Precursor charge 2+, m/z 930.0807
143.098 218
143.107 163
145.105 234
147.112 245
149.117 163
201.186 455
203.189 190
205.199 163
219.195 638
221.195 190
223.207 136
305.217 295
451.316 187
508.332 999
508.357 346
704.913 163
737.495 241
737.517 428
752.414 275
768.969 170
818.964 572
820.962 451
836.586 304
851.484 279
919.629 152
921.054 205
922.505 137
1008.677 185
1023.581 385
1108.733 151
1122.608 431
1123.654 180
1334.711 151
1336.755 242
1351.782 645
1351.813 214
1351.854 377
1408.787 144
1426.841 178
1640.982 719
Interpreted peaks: 451.316 is y1, 508.332 is y2, 752.414 is y4, 851.484 is y5, 922.505 is y6, 1023.581 is y7, 1122.608 is y8, 737.517 is b1, 836.586 is b2, 1008.677 is b4, 1351.813 is b7, 704.913 is b8++, 919.629 is b3-H2O, 921.054 is prec-H2O++
Hits:
- (+304.21)-K(+304.21)VTAVEDGK(+304.21) | 99%
PTMs: an iTRAQ 8-plex tag on the N-terminus, an iTRAQ 8-plex tag on K1 and an iTRAQ 8-plex tag on K9 | Matched intensity: 36% | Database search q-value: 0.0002 | Observed mass: 1858.147 Da | Order not fixed by the main ion series: E6-D7

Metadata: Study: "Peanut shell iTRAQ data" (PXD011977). Sample species: Arachis hypogaea. Sample details: run type: fraction series; material: shell; extract: high-pH reversed-phase peptide fraction; itraq channels: mixed treatment conditions. The peptides come from proteins digested with trypsin. The peptides were measured on TripleTOF 5600.